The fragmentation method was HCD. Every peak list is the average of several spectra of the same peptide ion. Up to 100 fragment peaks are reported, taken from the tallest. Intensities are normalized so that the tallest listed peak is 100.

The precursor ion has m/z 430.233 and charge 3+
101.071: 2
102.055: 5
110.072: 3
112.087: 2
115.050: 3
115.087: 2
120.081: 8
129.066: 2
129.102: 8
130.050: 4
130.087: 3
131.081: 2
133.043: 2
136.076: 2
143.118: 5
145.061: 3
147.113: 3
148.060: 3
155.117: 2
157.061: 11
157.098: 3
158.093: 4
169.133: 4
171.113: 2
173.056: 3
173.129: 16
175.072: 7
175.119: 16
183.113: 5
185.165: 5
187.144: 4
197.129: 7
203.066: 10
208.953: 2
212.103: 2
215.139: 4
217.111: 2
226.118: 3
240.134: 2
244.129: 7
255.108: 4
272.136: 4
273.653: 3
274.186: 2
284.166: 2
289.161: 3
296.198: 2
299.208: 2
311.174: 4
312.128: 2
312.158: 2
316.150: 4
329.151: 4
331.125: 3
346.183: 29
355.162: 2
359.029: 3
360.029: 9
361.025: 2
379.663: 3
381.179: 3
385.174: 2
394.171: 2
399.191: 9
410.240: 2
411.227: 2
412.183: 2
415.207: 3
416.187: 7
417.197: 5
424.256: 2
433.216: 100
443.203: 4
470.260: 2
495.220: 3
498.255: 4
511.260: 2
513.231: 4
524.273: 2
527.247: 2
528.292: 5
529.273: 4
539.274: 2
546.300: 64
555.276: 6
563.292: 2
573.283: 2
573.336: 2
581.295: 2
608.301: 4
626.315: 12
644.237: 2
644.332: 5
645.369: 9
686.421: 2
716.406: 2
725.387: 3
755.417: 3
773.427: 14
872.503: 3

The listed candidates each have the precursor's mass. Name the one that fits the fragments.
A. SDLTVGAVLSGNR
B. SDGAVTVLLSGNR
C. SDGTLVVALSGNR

A (SDLTVGAVLSGNR). Ion types: b and y; matched: 16 for A, 9 for B and 10 for C.

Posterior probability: 0.99
Peak identities:
433.216  y4
546.300  y5
346.183  y3
175.119  y1
773.427  y8
626.315  b7-H2O
203.066  b2
399.191  b4-H2O
645.369  y6
129.102  internal-VG-CO
416.187  y4-NH3
197.129  internal-LT-H2O
175.072  a2
555.276  b6-H2O
528.292  y5-H2O
417.197  b4
644.332  b7
143.118  internal-AV-CO
498.255  b5-H2O
272.136  y2-NH3
215.139  internal-LT
158.093  y1-NH3
316.150  b3
187.144  internal-LT-CO
529.273  y5-NH3
145.061  internal-SG
872.503  y9
415.207  y4-H2O
157.098  internal-VG
725.387  b8-H2O
289.161  y2
273.653  y5++
755.417  y8-H2O
101.071  internal-GA-CO
112.087  imm(R-NH3)
217.111  y4++
171.113  internal-AV
573.283  b6
716.406  y7
129.066  internal-GA